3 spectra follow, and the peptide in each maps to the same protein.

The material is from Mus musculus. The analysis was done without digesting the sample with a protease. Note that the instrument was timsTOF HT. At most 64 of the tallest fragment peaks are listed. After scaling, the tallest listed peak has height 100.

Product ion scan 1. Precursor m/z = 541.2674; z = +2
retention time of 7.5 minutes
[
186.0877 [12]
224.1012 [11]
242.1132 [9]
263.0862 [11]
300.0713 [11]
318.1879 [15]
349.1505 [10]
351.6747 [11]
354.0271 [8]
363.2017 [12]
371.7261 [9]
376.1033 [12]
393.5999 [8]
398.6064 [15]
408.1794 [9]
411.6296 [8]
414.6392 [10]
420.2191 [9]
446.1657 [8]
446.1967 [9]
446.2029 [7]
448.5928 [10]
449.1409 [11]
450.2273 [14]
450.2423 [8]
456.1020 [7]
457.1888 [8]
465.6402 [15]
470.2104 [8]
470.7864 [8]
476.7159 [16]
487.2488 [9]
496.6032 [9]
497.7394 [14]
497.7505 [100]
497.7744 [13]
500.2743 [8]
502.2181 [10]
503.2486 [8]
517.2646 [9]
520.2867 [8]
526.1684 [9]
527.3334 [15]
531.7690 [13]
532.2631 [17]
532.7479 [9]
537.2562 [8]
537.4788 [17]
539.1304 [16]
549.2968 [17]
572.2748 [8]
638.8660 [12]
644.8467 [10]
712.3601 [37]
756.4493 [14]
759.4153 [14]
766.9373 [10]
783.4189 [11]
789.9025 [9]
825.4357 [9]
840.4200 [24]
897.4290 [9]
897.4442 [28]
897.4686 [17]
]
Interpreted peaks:
mz,ion
186.0877,int. GGA
224.1012,b3-H2O
242.1132,b3
349.1505,int. GGAY
446.2029,int. PGGAY
450.2273,y4
497.7505,y10^2+
520.2867,int. YVTR
532.2631,parent-H2O^2+
532.7479,parent-NH3^2+
549.2968,y5
712.3601,y6
840.4200,y8
897.4442,y9
Assignment: SPGGAYVTRSS (very high, 99%)

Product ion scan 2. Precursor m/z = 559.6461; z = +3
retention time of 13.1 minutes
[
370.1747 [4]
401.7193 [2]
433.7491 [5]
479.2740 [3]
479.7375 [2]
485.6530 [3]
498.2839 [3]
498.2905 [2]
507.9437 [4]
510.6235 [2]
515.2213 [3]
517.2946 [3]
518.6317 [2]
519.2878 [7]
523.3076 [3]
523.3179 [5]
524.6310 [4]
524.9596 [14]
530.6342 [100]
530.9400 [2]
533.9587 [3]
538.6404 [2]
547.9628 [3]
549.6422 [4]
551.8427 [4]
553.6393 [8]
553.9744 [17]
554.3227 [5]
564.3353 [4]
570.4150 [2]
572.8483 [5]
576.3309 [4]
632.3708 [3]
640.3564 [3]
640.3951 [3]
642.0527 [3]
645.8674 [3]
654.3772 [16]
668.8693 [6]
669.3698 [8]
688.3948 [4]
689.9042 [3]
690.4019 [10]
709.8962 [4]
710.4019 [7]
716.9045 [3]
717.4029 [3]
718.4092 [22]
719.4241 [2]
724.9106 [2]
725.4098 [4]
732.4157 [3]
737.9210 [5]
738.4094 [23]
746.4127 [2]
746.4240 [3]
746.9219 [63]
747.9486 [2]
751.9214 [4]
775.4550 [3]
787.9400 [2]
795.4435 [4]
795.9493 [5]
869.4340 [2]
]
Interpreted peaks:
mz,ion
370.1747,b5
479.2740,y13^3+
479.7375,b10-H2O^2+
498.2839,y14^3+
515.2213,b6-H2O
523.3179,y9^2+
530.6342,y15^3+
553.6393,parent-H2O^3+
553.9744,parent-NH3^3+
564.3353,y10-NH3^2+
572.8483,y10^2+
645.8674,y11-NH3^2+
654.3772,y11^2+
689.9042,y12^2+
709.8962,y13-NH3^2+
718.4092,y13^2+
737.9210,y14-H2O^2+
738.4094,y14-NH3^2+
746.9219,y14^2+
751.9214,b15^2+
795.4435,y15^2+
795.9493,y15^2+ 13C
Assignment: SPGGAYVTRSSAVRLR (very high, 99%)

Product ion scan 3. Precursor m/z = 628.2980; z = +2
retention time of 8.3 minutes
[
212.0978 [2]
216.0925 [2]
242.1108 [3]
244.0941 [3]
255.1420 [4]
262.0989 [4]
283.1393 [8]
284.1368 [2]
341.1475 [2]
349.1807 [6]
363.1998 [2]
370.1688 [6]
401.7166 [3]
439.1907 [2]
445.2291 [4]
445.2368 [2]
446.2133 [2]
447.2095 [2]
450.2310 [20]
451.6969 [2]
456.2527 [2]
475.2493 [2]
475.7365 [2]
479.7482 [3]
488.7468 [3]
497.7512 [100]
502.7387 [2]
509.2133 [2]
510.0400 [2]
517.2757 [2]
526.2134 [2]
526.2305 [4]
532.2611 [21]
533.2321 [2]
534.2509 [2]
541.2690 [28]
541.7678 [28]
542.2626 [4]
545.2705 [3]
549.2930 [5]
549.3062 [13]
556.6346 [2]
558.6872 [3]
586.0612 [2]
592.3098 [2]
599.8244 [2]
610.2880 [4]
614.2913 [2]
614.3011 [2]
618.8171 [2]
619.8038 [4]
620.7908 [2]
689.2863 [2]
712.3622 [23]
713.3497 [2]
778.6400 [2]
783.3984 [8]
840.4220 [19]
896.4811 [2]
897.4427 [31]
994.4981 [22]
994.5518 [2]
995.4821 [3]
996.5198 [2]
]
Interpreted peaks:
mz,ion
244.0941,b3-H2O
283.1393,int. PGGA
341.1475,b4-H2O
349.1807,y3
450.2310,y4
488.7468,y10-H2O^2+
497.7512,y10^2+
526.2305,b7-H2O
532.2611,b11^2+
541.2690,y11^2+
541.7678,y11^2+ 13C
545.2705,int. PGGAYV
549.2930,y5
689.2863,b8-H2O
712.3622,y6
783.3984,y7
840.4220,y8
897.4427,y9
994.4981,y10
Assignment: SSSPGGAYVTRSS (very high, 99%)

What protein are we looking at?
Vimentin (Vim, P20152).

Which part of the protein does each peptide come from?
SSSPGGAYVTRSS (54-66), SPGGAYVTRSS (56-66), SPGGAYVTRSSAVRLR (56-71).

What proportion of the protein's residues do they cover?
Covered residues: 18/466 (4%).